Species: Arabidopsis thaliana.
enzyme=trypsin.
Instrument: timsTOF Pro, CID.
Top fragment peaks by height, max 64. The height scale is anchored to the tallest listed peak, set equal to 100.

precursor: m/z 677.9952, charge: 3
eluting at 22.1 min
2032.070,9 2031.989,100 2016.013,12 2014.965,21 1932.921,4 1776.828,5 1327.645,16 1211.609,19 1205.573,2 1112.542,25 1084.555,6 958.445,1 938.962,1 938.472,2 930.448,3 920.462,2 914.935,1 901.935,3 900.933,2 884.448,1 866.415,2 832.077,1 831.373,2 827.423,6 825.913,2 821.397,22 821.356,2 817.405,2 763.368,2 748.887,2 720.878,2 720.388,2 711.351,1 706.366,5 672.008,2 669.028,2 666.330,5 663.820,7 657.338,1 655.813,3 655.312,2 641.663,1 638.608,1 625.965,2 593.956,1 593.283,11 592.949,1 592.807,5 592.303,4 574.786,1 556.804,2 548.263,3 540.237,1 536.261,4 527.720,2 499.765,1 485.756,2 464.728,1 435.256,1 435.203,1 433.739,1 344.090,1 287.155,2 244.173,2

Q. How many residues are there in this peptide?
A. The peptide has 19 residues.

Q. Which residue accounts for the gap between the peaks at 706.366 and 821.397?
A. The gap comes to 115.031. The residue that fits is aspartate (D), residue mass 115.027.

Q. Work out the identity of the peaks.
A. 435.203 is y4 | 536.261 is y5 +T | 593.283 is y6 +G | 706.366 is y7 +L | 821.397 is y8 +D | 920.462 is y9 +V | 574.786 is y11 2+ +NN | 1205.573 is y12 +G | 1776.828 is y16 | 592.949 is y16 3+ | 1932.921 is y18 +GV | 827.423 is b7 | 884.448 is b8 +G | 1112.542 is b10 +NN | 1211.609 is b11 +V | 663.820 is b12 2+ +D | 914.935 is b17 2+ | 958.445 is y18-NH3 2+ | 548.263 is b10-NH3 2+ | 655.312 is b12-NH3 2+ | 711.351 is b13-H2O 2+ | 825.913 is b16-H2O 2+ | 2031.989 is precursor | 655.813 is b12-NH3 2+ isotope

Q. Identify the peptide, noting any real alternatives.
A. {"VGVHRYN(deam)GNNVDLGTAC(cam)GK": "95%"}